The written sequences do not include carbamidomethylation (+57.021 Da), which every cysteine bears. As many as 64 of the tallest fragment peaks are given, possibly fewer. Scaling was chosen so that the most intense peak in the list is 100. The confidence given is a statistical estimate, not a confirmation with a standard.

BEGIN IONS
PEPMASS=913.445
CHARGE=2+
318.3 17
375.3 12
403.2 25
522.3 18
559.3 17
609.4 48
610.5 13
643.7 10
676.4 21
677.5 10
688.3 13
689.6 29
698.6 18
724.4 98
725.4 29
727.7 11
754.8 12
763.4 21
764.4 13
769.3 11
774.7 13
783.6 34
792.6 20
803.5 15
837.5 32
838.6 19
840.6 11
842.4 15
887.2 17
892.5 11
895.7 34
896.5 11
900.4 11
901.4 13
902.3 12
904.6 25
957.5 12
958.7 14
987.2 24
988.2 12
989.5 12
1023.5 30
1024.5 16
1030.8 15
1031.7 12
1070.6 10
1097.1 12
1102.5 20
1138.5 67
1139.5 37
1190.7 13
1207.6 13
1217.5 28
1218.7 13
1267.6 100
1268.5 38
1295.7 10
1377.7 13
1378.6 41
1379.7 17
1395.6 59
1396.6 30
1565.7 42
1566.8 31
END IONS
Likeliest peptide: FIGLQEDDAIDSFVEK, confident
Formula: C82H124N18O29
Explained intensity: 72%
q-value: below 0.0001
Neutral mass: 1824.875 Da
Order not shown by the fragments: F1-I2, D8-A9, V14-K16
What each peak is: 375.3 [y3], 522.3 [y4], 609.4 [y5], 724.4 [y6], 837.5 [y7], 1023.5 [y9], 1138.5 [y10], 1267.6 [y11], 1395.6 [y12], 698.6 [y12++], 754.8 [y13++], 1565.7 [y14], 783.6 [y14++], 318.3 [b3], 559.3 [b5], 688.3 [b6], 803.5 [b7], 989.5 [b9], 1102.5 [b10], 1217.5 [b11], 1377.7 [y12-H2O], 1378.6 [y12-NH3], 900.4 [b8-H2O], 901.4 [b8-NH3], 403.2 [a4], 904.6 [prec-H2O++], 610.5 [y5 isotope], 725.4 [y6 isotope], 838.6 [y7 isotope], 1024.5 [y9 isotope], 1139.5 [y10 isotope], 1218.7 [b11 isotope], 1268.5 [y11 isotope], 1379.7 [y12-NH3 isotope], 1396.6 [y12 isotope], 1566.8 [y14 isotope]

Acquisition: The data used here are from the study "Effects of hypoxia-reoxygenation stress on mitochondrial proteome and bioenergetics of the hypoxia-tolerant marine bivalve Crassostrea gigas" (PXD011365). Sample origin: Magallana gigas. Proteolysis was carried out with trypsin. Expect fragment mass errors of up to 0.5 m/z.